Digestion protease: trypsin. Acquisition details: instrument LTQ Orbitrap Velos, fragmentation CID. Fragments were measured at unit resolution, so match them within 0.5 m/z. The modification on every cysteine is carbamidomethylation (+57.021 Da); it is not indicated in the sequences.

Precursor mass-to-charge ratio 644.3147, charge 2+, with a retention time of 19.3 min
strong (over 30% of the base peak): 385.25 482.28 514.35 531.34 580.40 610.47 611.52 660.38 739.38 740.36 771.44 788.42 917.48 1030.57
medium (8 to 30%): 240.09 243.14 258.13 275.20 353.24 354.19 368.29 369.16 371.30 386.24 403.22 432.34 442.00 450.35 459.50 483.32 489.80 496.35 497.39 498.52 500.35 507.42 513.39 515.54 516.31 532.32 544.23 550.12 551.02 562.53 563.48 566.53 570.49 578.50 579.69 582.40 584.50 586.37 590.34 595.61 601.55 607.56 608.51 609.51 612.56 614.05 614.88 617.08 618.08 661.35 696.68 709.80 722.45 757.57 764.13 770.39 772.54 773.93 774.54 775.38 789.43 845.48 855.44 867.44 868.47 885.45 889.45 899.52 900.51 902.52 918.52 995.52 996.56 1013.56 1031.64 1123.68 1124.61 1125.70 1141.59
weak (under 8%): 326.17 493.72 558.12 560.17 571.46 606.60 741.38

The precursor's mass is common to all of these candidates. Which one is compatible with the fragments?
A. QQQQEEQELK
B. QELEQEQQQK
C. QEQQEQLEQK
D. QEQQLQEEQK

Option B. Matched ions (b and y): 9 for A, 17 for B, 12 for C and 12 for D.

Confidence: 0.99
Assignments: {"788.42": "y6", "660.38": "y5", "531.34": "y4", "917.48": "y7", "1030.57": "y8", "739.38": "b6-H2O", "771.44": "y6-NH3", "385.25": "y3-H2O", "514.35": "y4-NH3", "482.28": "b4-H2O", "580.40": "y9++", "354.19": "b3-NH3", "789.43": "y6 isotope", "258.13": "b2", "240.09": "b2-H2O", "371.30": "b3", "353.24": "b3-H2O", "867.44": "b7-H2O", "918.52": "y7 isotope", "772.54": "y6-NH3 isotope", "661.35": "y5 isotope", "1031.64": "y8 isotope", "995.52": "b8-H2O", "403.22": "y3", "532.32": "y4 isotope", "770.39": "y6-H2O", "275.20": "y2", "1013.56": "b8 or y8-NH3", "868.47": "b7-H2O isotope", "1141.59": "b9", "500.35": "b4", "885.45": "b7"}